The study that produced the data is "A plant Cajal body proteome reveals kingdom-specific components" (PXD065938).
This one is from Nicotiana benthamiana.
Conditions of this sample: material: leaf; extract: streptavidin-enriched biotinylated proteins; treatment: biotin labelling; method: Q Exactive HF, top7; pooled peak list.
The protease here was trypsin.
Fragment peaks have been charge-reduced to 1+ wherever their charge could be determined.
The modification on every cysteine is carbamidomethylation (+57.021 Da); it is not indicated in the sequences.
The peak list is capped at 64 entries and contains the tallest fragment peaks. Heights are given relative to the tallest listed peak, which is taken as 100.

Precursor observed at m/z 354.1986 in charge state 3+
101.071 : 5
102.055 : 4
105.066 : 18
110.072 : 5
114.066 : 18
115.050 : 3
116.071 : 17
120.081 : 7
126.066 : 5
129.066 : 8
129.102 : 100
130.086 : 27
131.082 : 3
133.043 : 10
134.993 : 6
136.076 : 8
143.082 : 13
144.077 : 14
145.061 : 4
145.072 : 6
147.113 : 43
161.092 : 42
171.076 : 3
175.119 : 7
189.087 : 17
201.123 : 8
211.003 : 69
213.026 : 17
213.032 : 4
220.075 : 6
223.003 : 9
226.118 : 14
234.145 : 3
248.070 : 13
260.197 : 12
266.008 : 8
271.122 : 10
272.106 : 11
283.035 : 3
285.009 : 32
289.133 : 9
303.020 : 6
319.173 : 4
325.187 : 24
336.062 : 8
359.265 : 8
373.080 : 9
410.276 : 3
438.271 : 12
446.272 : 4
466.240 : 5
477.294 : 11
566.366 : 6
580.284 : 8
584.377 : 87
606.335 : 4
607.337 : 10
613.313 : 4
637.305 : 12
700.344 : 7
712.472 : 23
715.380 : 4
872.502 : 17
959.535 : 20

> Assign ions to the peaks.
[(101.071, "imm. Q"), (129.102, "y1-H2O"), (130.086, "y1-NH3"), (133.043, "imm. C(cam)"), (147.113, "y1"), (161.092, "a2"), (171.076, "b2-H2O"), (189.087, "b2"), (260.197, "y2"), (325.187, "internal-PQV"), (359.265, "y3"), (438.271, "internal-PQVI"), (584.377, "y5"), (712.472, "y6"), (872.502, "y7"), (959.535, "y8")]

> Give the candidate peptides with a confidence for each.
* TSCKPQVIK - very strong